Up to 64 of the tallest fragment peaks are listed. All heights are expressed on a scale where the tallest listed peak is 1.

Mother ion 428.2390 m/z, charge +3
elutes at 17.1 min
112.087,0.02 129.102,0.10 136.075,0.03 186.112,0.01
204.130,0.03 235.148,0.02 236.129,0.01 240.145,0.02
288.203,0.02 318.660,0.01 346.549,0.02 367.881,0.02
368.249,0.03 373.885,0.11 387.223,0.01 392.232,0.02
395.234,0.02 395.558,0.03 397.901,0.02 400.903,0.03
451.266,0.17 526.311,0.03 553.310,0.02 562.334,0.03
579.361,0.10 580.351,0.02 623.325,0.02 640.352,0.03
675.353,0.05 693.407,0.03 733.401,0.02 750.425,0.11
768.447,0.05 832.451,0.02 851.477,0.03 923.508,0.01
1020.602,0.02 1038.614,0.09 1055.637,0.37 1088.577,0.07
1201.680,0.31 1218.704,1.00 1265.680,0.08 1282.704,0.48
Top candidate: RM(ox)KTGNKIRY, probability 0.90
Elemental formula: C54H95N19O15S
Calculated monoisotopic mass: 1281.6976 Da
Mass error: -1.9 ppm
Intensity explained: 31%
Bond coverage: 5 of 9
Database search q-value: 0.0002
Measured neutral mass: 1281.695 Da
Order not fixed by the main ion series: R1-K3, I8-Y10
Interpreted peaks: imm(R-NH3) at 112.09 | imm(Y) at 136.08 | b2-CH4SO at 240.15 | y3 at 451.27 | b5-CH4SO at 526.31 | y4-NH3 at 562.33 | y4 at 579.36 | b6-CH4SO at 640.35 | y5 at 693.41 | y6-NH3 at 733.40 | y6 at 750.43 | b7-CH4SO at 768.45 | b7 at 832.45 | y7 at 851.48 | prec at 1282.70

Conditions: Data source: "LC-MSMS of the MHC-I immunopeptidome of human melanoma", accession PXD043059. This one is from Homo sapiens. Experimental condition: extract: MHC class I immunoprecipitated peptides. A protease was not used on the sample before the peptides were measured. Spectrometer: orbitrap.